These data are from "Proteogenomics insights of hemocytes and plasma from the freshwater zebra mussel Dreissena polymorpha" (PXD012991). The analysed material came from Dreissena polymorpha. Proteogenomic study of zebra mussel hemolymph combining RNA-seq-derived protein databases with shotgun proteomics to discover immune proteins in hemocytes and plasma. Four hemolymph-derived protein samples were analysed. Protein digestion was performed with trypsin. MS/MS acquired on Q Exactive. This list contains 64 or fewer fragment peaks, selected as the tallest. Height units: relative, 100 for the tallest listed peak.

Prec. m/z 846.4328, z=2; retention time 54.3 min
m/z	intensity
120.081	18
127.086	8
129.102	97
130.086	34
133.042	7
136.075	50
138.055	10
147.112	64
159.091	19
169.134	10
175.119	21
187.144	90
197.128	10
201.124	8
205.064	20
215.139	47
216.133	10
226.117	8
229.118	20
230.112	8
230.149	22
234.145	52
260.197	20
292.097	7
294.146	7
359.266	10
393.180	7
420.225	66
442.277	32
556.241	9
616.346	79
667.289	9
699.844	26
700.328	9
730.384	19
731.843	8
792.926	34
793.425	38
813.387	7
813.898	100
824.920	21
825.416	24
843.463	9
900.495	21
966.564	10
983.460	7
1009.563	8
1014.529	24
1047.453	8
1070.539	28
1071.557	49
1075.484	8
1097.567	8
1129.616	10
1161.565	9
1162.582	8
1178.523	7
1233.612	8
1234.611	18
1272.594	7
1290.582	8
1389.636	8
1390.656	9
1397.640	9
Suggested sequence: TLSTQM[Oxidation]NGLNPVWSK
Estimated probability: 90%
Formula: C73H118N20O24S
Precursor error: +9.6 ppm
Explained intensity: 47%
Bond coverage: 11 of 14
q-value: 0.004
Fragment assignments:
120.081	18	?
127.086	8	?
129.102	97	y1-18
130.086	34	y1-17
133.042	7	?
136.075	50	?
138.055	10	?
147.112	64	y1
159.091	19	W immonium
169.134	10	?
175.119	21	?
187.144	90	a2
197.128	10	b2-18
201.124	8	?
205.064	20	?
215.139	47	b2
216.133	10	y2-18
226.117	8	?
229.118	20	?
230.112	8	?
230.149	22	?
234.145	52	y2
260.197	20	?
292.097	7	?
294.146	7	?
359.266	10	?
393.180	7	?
420.225	66	y3
442.277	32	?
556.241	9	?
616.346	79	y5
667.289	9	?
699.844	26	?
700.328	9	?
730.384	19	y6
731.843	8	?
792.926	34	?
793.425	38	?
813.387	7	?
813.898	100	?
824.920	21	?
825.416	24	?
843.463	9	y7
900.495	21	y8
966.564	10	?
983.460	7	?
1009.563	8	?
1014.529	24	y9
1047.453	8	?
1070.539	28	?
1071.557	49	?
1075.484	8	?
1097.567	8	y10-64
1129.616	10	?
1161.565	9	y10
1162.582	8	?
1178.523	7	?
1233.612	8	?
1234.611	18	?
1272.594	7	y11-17
1290.582	8	?
1389.636	8	?
1390.656	9	y12
1397.640	9	?